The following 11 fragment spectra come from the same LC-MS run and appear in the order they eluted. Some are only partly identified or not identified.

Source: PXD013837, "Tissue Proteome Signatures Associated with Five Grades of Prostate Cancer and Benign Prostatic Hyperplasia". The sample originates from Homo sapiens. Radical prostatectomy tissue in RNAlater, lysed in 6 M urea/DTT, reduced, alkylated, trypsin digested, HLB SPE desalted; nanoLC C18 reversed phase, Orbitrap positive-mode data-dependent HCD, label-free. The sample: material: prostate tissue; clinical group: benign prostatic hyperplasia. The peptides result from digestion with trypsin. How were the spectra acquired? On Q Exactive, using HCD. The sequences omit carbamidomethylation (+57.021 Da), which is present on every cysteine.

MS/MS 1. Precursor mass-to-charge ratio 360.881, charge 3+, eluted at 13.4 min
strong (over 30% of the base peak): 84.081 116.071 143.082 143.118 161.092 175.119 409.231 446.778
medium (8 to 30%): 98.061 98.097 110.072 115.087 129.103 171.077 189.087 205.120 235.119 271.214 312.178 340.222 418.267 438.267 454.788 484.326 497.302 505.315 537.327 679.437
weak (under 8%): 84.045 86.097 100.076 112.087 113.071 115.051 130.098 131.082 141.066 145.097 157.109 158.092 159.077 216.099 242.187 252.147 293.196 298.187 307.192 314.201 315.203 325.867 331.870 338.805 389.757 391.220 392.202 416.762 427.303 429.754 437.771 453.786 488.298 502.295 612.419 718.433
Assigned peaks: none
Leading candidate: unassigned

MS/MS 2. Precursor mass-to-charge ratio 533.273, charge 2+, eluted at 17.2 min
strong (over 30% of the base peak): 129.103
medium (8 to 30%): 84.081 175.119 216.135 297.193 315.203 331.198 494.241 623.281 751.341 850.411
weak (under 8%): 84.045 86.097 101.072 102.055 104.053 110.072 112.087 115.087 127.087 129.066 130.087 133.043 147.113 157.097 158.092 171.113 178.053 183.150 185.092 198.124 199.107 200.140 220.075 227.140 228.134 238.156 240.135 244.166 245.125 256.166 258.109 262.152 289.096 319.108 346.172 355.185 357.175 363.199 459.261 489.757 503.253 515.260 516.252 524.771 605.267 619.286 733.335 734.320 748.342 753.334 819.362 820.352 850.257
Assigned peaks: 850.41 [y7], 216.14 [b2], 751.34 [y6], 84.08 [imm. K-17], 175.12 [y1], 623.28 [y5], 315.20 [b3], 297.19 [b3-18], 494.24 [y4], 734.32 [y6-17], 104.05 [imm. M], 198.12 [b2-18], 228.13 [VQ internal], 363.20 [y3], 112.09 [imm. R-17], 489.76 [y8^2], 733.34 [y6-18], 199.11 [b2-17], 262.15 [y2], 357.18 [VQE internal], 158.09 [y1-17], 200.14 [VQ-28 internal], 101.07 [imm. Q], 102.06 [imm. E], 84.05 [imm. E-18], 245.13 [y2-17], 346.17 [y3-17], 258.11 [QE internal], 605.27 [y5-18]
Leading candidate: SKVQEMTSR
ID confidence: 99%

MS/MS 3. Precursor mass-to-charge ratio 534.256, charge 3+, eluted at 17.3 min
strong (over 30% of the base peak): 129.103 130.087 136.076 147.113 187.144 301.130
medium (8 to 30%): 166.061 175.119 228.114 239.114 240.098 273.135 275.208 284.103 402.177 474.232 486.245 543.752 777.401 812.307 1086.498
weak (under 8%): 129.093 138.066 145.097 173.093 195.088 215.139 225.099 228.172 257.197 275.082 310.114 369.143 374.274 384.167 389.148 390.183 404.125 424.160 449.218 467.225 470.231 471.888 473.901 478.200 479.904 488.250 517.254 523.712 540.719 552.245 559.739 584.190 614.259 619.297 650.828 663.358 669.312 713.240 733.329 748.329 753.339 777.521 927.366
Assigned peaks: none
Leading candidate: unknown

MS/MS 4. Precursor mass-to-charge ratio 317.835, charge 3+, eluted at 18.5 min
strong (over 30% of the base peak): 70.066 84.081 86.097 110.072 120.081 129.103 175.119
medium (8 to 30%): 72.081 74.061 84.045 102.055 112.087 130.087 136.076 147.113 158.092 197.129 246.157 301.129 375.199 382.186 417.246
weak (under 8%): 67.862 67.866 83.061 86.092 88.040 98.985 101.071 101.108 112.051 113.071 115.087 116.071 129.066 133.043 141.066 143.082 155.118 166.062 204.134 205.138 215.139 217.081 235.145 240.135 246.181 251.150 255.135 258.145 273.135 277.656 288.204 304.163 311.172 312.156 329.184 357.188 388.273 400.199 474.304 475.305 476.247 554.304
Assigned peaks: 84.08 [imm. K-17], 120.08 [imm. F], 175.12 [y1], 74.06 [imm. T], 84.05 [imm. E-18], 246.16 [y2], 102.06 [imm. E], 158.09 [y1-17], 375.20 [y3], 112.09 [imm. R-17], 357.19 [y3-18], 329.18 [b3], 101.11 [a1], 476.25 [b4], 258.15 [b2], 240.14 [b2-18], 311.17 [b3-18]
Leading candidate: KEAFTEAR
ID confidence: 95%

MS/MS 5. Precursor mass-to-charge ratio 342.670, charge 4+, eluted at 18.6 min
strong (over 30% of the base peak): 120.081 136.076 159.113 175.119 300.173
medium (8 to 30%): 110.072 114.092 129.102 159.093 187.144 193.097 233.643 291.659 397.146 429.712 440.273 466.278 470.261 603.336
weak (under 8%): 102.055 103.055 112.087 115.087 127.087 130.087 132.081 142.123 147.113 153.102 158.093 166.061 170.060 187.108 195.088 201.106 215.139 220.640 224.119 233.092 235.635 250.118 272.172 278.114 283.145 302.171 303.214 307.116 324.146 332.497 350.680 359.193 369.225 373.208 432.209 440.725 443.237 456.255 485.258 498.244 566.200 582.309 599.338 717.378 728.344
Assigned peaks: 300.17 [y5^2], 175.12 [y1], 159.11 [a2], 110.07 [imm. H], 397.15 [HGSD internal], 159.09 [imm. W], 429.71 [y8^2], 291.66 [y5-17^2], 112.09 [imm. R-17], 187.11 [b2], 332.50 [y9^3], 498.24 [y9^2], 130.09 [y3^3], 485.26 [y4-17], 158.09 [y1-17], 582.31 [y5-17], 599.34 [y5]
Leading candidate: SVWHGSDPNGRR
ID confidence: 99%

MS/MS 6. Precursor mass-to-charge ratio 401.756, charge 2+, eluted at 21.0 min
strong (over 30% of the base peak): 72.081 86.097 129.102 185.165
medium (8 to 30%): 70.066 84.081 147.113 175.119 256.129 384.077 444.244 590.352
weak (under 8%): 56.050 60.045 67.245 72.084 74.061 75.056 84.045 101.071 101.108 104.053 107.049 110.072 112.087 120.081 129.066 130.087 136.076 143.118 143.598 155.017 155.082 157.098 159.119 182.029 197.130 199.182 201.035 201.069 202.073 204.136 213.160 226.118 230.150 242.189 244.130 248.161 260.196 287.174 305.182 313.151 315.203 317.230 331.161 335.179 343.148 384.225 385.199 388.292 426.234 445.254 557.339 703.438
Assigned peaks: 72.08 [imm. V], 86.10 [imm. L/I], 129.10 [y1-18], 185.17 [a2], 84.08 [imm. K-17], 590.35 [y5], 147.11 [y1], 444.24 [LSDK internal], 130.09 [y1-17], 213.16 [b2], 388.29 [y3], 331.16 [SDK internal], 260.20 [y2], 244.13 [DK internal], 313.15 [SDK-18 internal], 703.44 [y6], 242.19 [y2-18], 60.05 [imm. S], 101.11 [imm. K]
Leading candidate: VLSDKLK
ID confidence: 65%

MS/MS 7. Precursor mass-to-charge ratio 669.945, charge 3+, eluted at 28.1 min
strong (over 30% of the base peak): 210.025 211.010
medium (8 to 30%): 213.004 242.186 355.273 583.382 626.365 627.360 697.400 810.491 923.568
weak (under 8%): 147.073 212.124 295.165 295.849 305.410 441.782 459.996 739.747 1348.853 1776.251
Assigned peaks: none
Leading candidate: no confident match

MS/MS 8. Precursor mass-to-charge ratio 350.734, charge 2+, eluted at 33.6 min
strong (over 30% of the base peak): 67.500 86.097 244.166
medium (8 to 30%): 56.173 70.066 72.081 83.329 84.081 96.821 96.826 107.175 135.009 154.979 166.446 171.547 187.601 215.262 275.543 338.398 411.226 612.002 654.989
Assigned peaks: none
Leading candidate: unidentified

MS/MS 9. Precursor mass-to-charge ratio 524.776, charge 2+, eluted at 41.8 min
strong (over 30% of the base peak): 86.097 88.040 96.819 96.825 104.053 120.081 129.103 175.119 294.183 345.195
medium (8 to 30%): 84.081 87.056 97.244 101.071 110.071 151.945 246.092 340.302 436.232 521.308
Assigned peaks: none
Leading candidate: none found

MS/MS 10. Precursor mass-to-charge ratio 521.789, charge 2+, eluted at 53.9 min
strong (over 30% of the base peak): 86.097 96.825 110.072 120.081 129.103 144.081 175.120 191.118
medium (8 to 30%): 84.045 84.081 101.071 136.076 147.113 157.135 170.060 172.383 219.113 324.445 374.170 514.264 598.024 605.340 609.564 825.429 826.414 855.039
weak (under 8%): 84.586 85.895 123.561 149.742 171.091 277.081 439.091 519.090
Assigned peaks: none
Leading candidate: unknown

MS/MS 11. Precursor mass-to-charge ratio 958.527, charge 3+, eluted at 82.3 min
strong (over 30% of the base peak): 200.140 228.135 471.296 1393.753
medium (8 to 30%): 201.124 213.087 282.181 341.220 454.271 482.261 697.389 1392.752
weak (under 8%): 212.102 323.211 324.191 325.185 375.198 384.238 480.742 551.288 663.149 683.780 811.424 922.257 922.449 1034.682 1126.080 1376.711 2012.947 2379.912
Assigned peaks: 200.14 [a2], 228.14 [b2], 1393.75 [y12+i], 471.30 [y4], 697.39 [y6], 1392.75 [y12], 341.22 [b3], 201.12 [IS internal], 213.09 [PD internal], 482.26 [PDLGV internal], 454.27 [y4-17], 324.19 [b3-17], 212.10 [NP internal], 551.29 [PEPNI internal], 323.21 [b3-18]
Leading candidate: NLISPDLGVVFLNVPENLKNPEPNIK
ID confidence: 60%